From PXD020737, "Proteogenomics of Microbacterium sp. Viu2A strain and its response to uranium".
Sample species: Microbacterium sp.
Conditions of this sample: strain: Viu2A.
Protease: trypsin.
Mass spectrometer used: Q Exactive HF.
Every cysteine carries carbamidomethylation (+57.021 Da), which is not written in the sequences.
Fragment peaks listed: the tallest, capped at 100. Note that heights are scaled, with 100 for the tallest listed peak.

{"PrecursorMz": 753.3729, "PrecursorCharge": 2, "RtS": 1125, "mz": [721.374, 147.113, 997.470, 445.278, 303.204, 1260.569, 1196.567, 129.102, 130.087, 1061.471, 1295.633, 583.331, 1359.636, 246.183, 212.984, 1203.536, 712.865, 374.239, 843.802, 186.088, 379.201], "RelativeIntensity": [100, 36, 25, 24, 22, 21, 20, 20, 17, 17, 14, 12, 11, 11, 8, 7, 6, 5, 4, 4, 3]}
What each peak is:
m/z 129.102: y1-H2O
m/z 130.087: y1-NH3
m/z 147.113: y1
m/z 186.088: internal-GQ
m/z 246.183: y2
m/z 303.204: y3
m/z 374.239: y4
m/z 445.278: y5
m/z 583.331: b5
m/z 721.374: p-CH4SO^2
m/z 997.470: b9-CH4SO
m/z 1061.471: b9
m/z 1196.567: b12-CH4SO
m/z 1203.536: b11
m/z 1260.569: b12
m/z 1295.633: b13-CH4SO
m/z 1359.636: b13
Best hit: RGQIQSM[+15.9949]EDAAGVK
Assignment confidence: fairly confident
Could also be: n/a
Mods: oxidation on M7; Molecular formula: C60H104N20O23S; Cleavages seen: 6 of 13; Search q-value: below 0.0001; Neutral mass: 1504.731 Da; Order not fixed by the main ion series: R1-Q5, S6-D9